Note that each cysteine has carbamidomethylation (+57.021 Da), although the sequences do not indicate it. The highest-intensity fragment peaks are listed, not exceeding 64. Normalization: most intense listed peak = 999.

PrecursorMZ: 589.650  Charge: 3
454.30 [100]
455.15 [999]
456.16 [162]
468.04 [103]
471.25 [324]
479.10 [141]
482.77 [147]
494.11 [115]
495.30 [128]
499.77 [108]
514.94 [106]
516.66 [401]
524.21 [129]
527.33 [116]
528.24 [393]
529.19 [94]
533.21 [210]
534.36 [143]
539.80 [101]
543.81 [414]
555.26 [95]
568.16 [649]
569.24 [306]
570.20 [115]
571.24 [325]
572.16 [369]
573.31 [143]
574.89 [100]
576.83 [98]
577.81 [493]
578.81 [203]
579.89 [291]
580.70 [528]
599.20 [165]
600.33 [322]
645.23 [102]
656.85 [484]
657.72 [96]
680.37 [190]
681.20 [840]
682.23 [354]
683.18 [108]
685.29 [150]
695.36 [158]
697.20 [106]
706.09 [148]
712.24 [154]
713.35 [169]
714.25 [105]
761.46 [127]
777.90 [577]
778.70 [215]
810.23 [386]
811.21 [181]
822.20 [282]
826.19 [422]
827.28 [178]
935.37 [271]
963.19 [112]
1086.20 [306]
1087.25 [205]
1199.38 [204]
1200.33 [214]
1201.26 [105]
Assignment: LVEADALNMEIIPNPK, probability 99%
Modified residues: none
Elemental formula: C78H131N19O25S
Calculated mass: 1765.9284 Da
Matched intensity: 52%
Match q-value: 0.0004
Source protein: UTP--glucose-1-phosphate uridylyltransferase (KP509_39G026800, A0A8T2PZY5)
Position in protein: 312-327
Taxon: Ceratopteris richardii
Neutral mass: 1765.928 Da
Interpreted peaks: 455.15 -> y4 | 456.16 -> y4 M+1 | 471.25 -> y8++ | 479.10 -> b9++ | 528.24 -> y9++ | 543.81 -> b10++ | 568.16 -> y5 | 569.24 -> y5 M+1 | 599.20 -> b6 | 600.33 -> b11++ | 656.85 -> b12++ | 681.20 -> y6 | 682.23 -> y6 M+1 | 712.24 -> b7 | 713.35 -> y13++ | 777.90 -> y14++ | 810.23 -> y7 | 811.21 -> y7 M+1 | 826.19 -> b8 | 1086.20 -> b10 | 1087.25 -> b10 M+1 | 1199.38 -> b11

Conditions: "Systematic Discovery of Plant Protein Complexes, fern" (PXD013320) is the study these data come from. Origin (species): Ceratopteris richardii. Conditions of this sample: run type: fraction series; material: frond extract; extract: native extract, size exclusion chromatography. Digestion enzyme: trypsin. The experiment used Orbitrap Fusion as its mass spectrometer. Fragments were measured at unit resolution, so match them within 0.5 m/z.